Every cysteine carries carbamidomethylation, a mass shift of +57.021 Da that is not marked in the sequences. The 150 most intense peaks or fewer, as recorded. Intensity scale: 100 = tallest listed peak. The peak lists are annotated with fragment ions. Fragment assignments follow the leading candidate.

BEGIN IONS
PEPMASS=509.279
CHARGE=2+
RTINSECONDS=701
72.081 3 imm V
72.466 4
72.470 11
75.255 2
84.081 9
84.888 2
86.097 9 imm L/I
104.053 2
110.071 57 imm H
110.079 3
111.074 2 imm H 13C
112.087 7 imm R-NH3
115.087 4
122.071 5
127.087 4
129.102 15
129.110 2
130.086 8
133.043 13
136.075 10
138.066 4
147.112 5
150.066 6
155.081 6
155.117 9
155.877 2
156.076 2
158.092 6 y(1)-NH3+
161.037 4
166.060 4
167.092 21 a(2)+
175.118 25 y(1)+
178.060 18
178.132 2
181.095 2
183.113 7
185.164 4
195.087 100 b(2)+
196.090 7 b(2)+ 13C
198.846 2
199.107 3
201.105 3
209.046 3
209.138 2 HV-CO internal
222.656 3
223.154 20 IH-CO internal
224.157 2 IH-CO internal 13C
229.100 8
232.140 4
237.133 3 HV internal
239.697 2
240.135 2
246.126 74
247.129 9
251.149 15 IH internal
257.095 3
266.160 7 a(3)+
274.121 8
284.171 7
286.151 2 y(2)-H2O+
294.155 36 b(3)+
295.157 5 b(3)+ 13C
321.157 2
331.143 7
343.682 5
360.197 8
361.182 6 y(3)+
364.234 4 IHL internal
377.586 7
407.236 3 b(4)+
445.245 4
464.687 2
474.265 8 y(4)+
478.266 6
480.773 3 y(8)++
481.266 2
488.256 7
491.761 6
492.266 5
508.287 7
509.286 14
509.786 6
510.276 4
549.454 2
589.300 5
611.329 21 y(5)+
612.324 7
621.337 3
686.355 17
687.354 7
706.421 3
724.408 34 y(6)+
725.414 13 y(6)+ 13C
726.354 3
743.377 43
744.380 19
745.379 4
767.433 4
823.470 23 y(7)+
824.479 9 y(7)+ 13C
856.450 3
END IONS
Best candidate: GHVIHLGER - 99%
Chemical formula: C44H72N16O12 | Calculated monoisotopic mass: 1016.5516 Da | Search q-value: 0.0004 | Species: Nitrospira moscoviensis | Observed mass: 1016.543 Da

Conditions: The sample is from Nitrospira moscoviensis. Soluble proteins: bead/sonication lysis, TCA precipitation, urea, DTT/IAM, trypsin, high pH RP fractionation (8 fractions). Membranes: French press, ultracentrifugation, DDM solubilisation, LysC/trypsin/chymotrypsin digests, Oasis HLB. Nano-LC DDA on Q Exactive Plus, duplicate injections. Sample details: run type: fraction series; strain: M-1; genome: NZ_CP011801.1; material: cells; medium: NOB mineral salts medium with nitrite; setting: membrane bioreactor, steady state; extract: soluble protein fraction, high pH reversed-phase fractionated; fraction: high pH fraction 3. Protein digestion was performed with trypsin.